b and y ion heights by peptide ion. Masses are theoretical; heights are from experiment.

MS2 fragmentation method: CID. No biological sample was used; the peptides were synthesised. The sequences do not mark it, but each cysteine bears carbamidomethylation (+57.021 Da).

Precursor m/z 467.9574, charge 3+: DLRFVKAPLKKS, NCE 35
229.118 8 b2
234.145 27 y2
286.692 54 y5²⁺
316.182 3 b5²⁺
322.211 49 y6²⁺
362.240 30 y3
380.229 32 b6²⁺
385.219 8 b3
386.258 11 y7²⁺
415.748 100 b7²⁺
435.792 11 y8²⁺
475.324 14 y4
520.816 8 b9²⁺
532.288 8 b4
572.377 76 y5
584.864 100 b10²⁺
587.377 68 y10²⁺
631.356 51 b5
643.414 46 y6
648.911 73 b11²⁺
759.451 43 b6
771.509 3 y7
830.488 32 b7

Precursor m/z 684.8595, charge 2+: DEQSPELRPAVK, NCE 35
245.077 8 b2
246.181 3 y2
342.232 1 y6²⁺
373.135 11 b3
406.753 1 y7²⁺
414.271 20 y4
455.279 13 y8²⁺
460.167 16 b4
498.795 13 y9²⁺
562.273 2 b10²⁺
562.825 29 y10²⁺
570.372 16 y5
611.807 6 b11²⁺
627.346 60 y11²⁺
799.347 3 b7
812.499 5 y7
909.552 100 y8
955.448 25 b8
996.584 39 y9
1123.538 6 b10
1124.642 6 y10
1222.606 22 b11

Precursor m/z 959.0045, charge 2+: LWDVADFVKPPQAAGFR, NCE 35
415.198 5 b3
486.275 2 y9²⁺
514.266 2 b4
521.283 2 y5
585.303 2 b5
609.343 1 y11²⁺
666.857 1 y12²⁺
700.330 4 b6
702.375 4 y13²⁺
746.394 4 y7
751.909 13 y14²⁺
798.414 1 b15²⁺
809.423 4 y15²⁺
843.447 100 y8
847.398 8 b7
902.462 4 y16²⁺
946.467 13 b8
971.542 26 y9
1070.611 10 y10
1074.562 3 b9
1171.615 2 b10
1217.679 13 y11
1332.706 7 y12
1403.743 5 y13
1742.890 1 b16

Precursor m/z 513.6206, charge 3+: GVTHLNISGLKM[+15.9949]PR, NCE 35
157.097 9 b2
198.106 4 b4²⁺
258.145 5 b3
272.172 5 y2
274.155 7 y4²⁺
330.697 5 y5²⁺
359.207 5 y6²⁺
368.211 4 b7²⁺
395.204 4 b4
402.723 9 y7²⁺
419.207 7 y3
440.238 23 b9²⁺
459.266 2 y8²⁺
496.780 4 b10²⁺
508.288 100 b5
547.302 12 y4
560.827 4 b11²⁺
572.829 32 y10²⁺
622.331 5 b6
634.345 2 b12²⁺
641.358 46 y11²⁺
660.386 19 y5
682.871 7 b13²⁺
691.882 75 y12²⁺
717.408 9 y6
735.415 5 b7
804.440 7 y7
879.468 4 b9
992.552 4 b10

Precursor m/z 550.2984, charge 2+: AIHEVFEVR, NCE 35
175.119 2 y1
274.187 21 y2
275.653 1 y4²⁺
322.187 8 b3
403.230 3 y3
451.230 12 b4
458.238 100 y7²⁺
514.780 5 y8²⁺
649.367 17 y5
697.367 3 b6
778.409 24 y6
826.409 11 b7
915.468 6 y7
925.478 2 b8

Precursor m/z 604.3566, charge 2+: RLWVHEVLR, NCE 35
175.119 25 y1
270.192 5 b2
288.203 8 y2
327.190 7 y5²⁺
346.703 18 b5²⁺
376.724 10 y6²⁺
387.271 87 y3
411.224 65 b6²⁺
456.272 7 b3
460.759 95 b7²⁺
469.764 10 y7²⁺
516.314 15 y4
517.301 37 b8²⁺
526.306 20 y8²⁺
555.340 28 b4
653.373 30 y5
692.399 33 b5
752.441 23 y6
821.442 92 b6
920.510 40 b7
938.521 56 y7
1033.594 100 b8
1051.605 77 y8